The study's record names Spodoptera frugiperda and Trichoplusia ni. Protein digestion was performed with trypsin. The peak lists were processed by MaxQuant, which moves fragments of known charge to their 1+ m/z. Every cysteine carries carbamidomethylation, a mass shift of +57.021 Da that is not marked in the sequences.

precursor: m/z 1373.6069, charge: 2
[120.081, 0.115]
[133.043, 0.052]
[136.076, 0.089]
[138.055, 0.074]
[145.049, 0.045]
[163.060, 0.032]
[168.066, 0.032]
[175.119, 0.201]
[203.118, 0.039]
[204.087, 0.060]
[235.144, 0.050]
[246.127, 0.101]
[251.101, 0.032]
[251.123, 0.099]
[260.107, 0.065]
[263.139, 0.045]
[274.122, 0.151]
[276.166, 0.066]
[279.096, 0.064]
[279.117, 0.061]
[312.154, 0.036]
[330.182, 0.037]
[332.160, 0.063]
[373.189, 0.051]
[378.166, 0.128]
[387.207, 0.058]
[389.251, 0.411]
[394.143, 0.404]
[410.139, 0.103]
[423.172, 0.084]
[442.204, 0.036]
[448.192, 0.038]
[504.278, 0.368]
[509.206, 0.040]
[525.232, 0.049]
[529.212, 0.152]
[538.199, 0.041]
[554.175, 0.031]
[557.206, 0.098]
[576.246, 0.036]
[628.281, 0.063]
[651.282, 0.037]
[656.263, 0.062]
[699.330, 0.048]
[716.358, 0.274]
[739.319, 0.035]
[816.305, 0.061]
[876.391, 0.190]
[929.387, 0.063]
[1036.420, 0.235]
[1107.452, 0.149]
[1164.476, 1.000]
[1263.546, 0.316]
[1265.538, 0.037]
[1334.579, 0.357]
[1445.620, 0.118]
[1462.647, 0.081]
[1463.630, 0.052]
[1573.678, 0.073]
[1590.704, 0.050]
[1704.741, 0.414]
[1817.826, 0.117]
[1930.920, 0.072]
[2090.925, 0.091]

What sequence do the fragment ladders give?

For the precursor at m/z 1373.6069 in charge state 2+, the neutral mass is 2745.199 Da.

y fragments, read from the C-terminus, starting with one water and one proton (19.018):
y1 175.119: +156.101 = R
y2 276.166: +101.047 = T
y3 389.251: +113.085 = L/I
y4 504.278: +115.027 = D
y6 716.358: +212.080 = possibly D + P (order not shown)
y7 876.391: +160.033 = C(+57.02)
y8 1036.420: +160.029 = C(+57.02)
y9 1107.452: +71.032 = A
y10 1164.476: +57.024 = G
y11 1263.546: +99.070 = V
y12 1334.579: +71.033 = A
y13 1462.647: +128.068 = Q
y14 1590.704: +128.057 = Q
y15 1704.741: +114.037 = N
y16 1817.826: +113.085 = L/I
y17 1930.920: +113.094 = L/I
Taking the last y ion from MH+ leaves 815.29 = residues left unassigned

b ladder, read from the N-terminal end, beginning with a proton (1.007):
b2 279.117: +278.110 = possibly D + Y, or F + M (order not shown)
b3 394.143: +115.026 = D
b4 557.206: +163.063 = Y
b6 816.305: +259.099 = possibly C(+57.02) + V, or M + Q (order not shown)
b7 929.387: +113.082 = L/I

Result: <278.110>DY<259.099>LLNQQAVGACC<212.080>DLTR, incomplete where a mass is shown. Any L could be I.

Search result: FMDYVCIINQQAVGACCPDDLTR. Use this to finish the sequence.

The gap of 278.110 is FM, calculated 278.109.
The gap of 259.099 is VC[Carbamidomethyl], calculated 259.099.
The gap of 212.080 is PD, calculated 212.080.
The peptide's calculated mass is 2745.202 Da.

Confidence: 99%
Labelled peaks: y10 1164.476 | y15 1704.741 | y3 389.251 | b3 394.143 | y4 504.278 | y12 1334.579 | y11 1263.546 | y6 716.358 | y8 1036.420 | y1 175.119 | y7 876.391 | a4 529.212 | internal CI 274.122 | y9 1107.452 | internal DYV 378.166 | y13-NH3 1445.620 | y16 1817.826 | F immonium 120.081 | internal MDY 410.139 | internal CI-CO 246.127 | a2 251.123 | b4 557.206 | y18 2090.925 | Y immonium 136.076 | internal YVC 423.172 | y13 1462.647 | y14-NH3 1573.678 | y17 1930.920 | y2 276.166 | internal VC 260.107 | internal DY 279.096 | b7 929.387 | b6 816.305 | b2 279.117 | internal CII 387.207 | C(cam) immonium 133.043 | internal VCI 373.189 | internal YV-CO 235.144 | y14 1590.704 | y6-NH3 699.330 | internal YV 263.139 | internal DYVC 538.199 | internal MDYV 509.206 | internal NQQA 442.204 | internal DY-CO 251.101